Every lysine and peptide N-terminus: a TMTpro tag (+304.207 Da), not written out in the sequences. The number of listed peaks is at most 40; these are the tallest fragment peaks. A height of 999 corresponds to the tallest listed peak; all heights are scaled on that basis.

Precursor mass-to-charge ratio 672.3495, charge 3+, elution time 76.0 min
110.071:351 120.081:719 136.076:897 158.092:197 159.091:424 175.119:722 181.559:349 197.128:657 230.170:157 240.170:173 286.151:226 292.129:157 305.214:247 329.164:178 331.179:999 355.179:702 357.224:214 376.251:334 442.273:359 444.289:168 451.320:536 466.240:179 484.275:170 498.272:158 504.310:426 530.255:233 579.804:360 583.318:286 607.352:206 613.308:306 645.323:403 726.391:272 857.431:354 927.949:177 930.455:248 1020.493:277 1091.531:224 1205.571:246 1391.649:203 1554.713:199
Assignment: RYWNAYMLFYQR [very strong]
PTMs: only the fixed ones | Formula: C90[13C]7H136N22[15N]2O21S | Share of listed intensity explained: 51% | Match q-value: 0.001 | From protein: Ubiquitin carboxyl-terminal hydrolase 24 (USP24, Q9UPU5) | Protein positions: 2030-2041 | Protein's organism: Homo sapiens | Neutral mass: 2014.027 Da
Peaks accounted for:
imm F 120.081
imm Y 136.076
y1-NH3 158.092
imm W 159.091
y1 175.119
y2-NH3 286.151
int YQ 292.129
cleaved tag 305.214
y3 466.240
b5²⁺ 498.272
b6²⁺ 579.804
b2-NH3 607.352
y4 613.308
b7²⁺ 645.323
y5 726.391
y6 857.431
y7 1020.493
y8 1091.531
y9 1205.571
y10 1391.649
y11 1554.713

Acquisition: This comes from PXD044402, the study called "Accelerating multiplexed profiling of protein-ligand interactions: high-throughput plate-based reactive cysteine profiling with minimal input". Derived from Homo sapiens. Conditions of this sample: strain: HEK293T; material: cell lysate; extract: DBIA-labelled cysteine peptides, streptavidin enrichment. Protease for the digest: trypsin. Note that the data were acquired on Orbitrap Eclipse with HCD fragmentation.